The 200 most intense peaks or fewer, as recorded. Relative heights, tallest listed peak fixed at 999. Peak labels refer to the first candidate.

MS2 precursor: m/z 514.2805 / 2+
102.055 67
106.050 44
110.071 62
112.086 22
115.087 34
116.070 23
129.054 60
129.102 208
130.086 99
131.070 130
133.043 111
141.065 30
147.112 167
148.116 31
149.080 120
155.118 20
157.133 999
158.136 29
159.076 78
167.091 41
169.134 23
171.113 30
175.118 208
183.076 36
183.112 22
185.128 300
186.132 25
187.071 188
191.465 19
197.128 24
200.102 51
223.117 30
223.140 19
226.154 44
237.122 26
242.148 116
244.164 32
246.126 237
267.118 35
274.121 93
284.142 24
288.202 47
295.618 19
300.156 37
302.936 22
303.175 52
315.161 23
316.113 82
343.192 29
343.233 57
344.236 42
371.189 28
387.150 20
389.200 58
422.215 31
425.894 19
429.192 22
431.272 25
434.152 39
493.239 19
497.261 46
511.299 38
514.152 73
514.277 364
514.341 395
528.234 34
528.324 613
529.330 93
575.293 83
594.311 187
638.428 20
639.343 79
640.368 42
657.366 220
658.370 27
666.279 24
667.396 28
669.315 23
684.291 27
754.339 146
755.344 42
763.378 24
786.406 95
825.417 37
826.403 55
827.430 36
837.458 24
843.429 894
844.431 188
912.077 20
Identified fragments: y1 +R = 175.118; y2 +Q = 303.175; y3 +K = 431.272; y4 +P = 528.324; y5 +E = 657.366; y6 +E = 786.406; y7 +G = 843.429; y7^2+ = 422.215; b2 +AL = 185.128; b3 +G = 242.148; b4 +E = 371.189; y4-NH3 = 511.299; y7-H2O = 825.417; y7-NH3 = 826.403; a2 = 157.133; prec^2+ = 514.277; internal-GE-CO = 159.076; internal-LG = 171.113; internal-GE = 187.071; internal-PK = 226.154; internal-LGE = 300.156; internal-GEE = 316.113; E immonium = 102.055; R-NH3 immonium = 112.086; a2 isotope = 158.136; b2 isotope = 186.132; y4 isotope = 529.330; y5 isotope = 658.370; y7 isotope = 844.431
Best match: ALGEEPKQR
Conf.: very high
Calculated monoisotopic mass: 1026.5458 Da
Precursor mass error: +0.6 ppm
Matched intensity: 58%
Bonds covered: 7 of 8
Species: Homo sapiens
Observed mass: 1026.546 Da
Order not shown by the fragments: A1-L2

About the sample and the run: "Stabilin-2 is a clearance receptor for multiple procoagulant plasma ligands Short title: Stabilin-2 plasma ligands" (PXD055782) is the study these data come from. The sample was taken from Homo sapiens. The study looks for plasma proteins cleared by the receptor stabilin-2, whose damaging variants are linked to venous thrombosis. Cells stably expressing stabilin-2 fused to TurboID were incubated with human plasma and biotin. Biotinylated proteins from endocytic vesicles were purified on streptavidin and identified by mass spectrometry to find stabilin-2 specific ligands. Conditions of this sample: material: cultured cells incubated with human plasma; treatment: human plasma and biotin (TurboID proximity labeling); extract: streptavidin pull-down of biotinylated proteins. The peptides result from digestion with trypsin. MS instrument: Q Exactive | fragmentation: HCD.